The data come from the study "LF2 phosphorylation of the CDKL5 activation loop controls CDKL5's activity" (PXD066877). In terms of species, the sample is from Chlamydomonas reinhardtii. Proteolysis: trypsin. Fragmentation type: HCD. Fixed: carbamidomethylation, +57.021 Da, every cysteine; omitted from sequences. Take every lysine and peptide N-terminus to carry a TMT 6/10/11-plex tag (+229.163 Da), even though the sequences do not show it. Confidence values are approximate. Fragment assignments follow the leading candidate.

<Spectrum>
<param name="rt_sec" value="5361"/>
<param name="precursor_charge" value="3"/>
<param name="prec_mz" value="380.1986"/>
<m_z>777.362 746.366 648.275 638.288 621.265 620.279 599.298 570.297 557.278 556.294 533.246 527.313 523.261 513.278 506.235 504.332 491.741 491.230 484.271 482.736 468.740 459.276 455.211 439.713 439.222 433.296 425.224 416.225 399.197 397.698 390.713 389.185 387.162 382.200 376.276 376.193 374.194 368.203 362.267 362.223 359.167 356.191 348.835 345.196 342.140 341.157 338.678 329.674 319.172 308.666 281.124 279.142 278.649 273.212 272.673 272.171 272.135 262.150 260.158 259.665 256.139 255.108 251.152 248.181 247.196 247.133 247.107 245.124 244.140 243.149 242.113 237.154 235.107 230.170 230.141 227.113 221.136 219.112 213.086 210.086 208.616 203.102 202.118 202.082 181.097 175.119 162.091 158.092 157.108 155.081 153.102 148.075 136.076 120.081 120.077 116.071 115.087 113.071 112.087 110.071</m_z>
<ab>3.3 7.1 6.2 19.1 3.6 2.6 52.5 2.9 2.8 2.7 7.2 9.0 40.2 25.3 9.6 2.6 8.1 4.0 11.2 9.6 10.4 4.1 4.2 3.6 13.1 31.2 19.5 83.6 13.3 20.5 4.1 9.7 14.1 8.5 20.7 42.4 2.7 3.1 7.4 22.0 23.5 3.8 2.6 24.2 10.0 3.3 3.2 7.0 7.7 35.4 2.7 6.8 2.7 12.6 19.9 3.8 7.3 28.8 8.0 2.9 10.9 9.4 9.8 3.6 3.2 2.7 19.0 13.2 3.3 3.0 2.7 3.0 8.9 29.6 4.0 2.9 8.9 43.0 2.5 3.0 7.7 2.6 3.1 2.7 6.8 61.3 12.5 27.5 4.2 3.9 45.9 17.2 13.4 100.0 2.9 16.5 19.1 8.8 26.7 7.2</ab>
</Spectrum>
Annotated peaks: y1 175.12; y2 262.15; y3 376.19; y4 523.26; y5 638.29; y6^2 397.70; b1 345.20; b2^2 251.15; b3^2 308.67; b4^2 382.20; b5^2 439.22; b6^2 482.74; y1-18 157.11; y1-17 158.09; y2-18 244.14; y2-17 245.12; y3-17 359.17; y4-17 506.24; y5-18 620.28; y5-17 621.27; y6-17 777.36; y6-17^2 389.19; b2-17 484.27; b3-17 599.30; b4-17 746.37; precursor-18^3 374.19; int(NS) 202.08; int(RD) 272.14; int(RDFN) 533.25; imm R-17 112.09; imm F 120.08; whole tag 230.17
Likeliest peptide: DRDFNSR
ID confidence: 0.99
Modified residues: only the fixed ones
Molecular formula: C44[13C]4H76N15[15N]O16
Mass error: +0.9 ppm
Matched intensity: 49%
Bonds covered: 6 of 6
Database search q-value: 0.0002
Protein match: Ion transport domain-containing protein (CHLRE_02g112200v5, A0A2K3E314)
Taxon: Chlamydomonas reinhardtii
Neutral mass: 1137.574 Da
Order not shown by the fragments: none